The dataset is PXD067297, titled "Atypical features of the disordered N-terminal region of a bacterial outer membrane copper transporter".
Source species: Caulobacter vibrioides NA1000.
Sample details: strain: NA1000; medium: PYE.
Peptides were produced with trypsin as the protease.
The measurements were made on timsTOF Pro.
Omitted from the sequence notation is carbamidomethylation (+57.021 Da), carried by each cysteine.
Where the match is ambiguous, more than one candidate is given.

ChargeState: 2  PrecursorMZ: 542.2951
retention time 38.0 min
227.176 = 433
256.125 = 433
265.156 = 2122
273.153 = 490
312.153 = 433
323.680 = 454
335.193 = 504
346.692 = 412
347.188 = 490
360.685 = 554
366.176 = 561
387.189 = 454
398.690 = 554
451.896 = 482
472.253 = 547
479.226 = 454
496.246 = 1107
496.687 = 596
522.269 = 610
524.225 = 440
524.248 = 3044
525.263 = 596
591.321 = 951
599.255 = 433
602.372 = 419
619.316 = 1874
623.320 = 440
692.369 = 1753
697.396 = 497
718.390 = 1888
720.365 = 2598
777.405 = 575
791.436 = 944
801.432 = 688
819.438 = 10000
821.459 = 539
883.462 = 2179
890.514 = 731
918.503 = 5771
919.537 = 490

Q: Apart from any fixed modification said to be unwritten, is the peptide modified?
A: No, none.

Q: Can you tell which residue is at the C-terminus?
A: Phenylalanine [F].

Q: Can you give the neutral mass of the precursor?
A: With 1.00728 as the proton mass, (m/z − 1.00728) × 2 = 1082.576 Da.

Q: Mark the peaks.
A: 265.16 is y2 +VF, 697.40 is y6, 883.46 is y8 +AD, 387.19 is b4, 524.25 is b5 +H, 720.37 is b7 +PV, 360.69 is b7^2, 819.44 is b8 +V, 918.50 is b9 +V, 801.43 is b8-H2O, 692.37 is a7, 791.44 is a8, 890.51 is a9

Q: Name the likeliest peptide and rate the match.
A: {"TVADHPVVVF": "99%"}

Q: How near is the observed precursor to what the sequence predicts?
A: A theoretical m/z of 542.2953 puts the error at -0.4 ppm.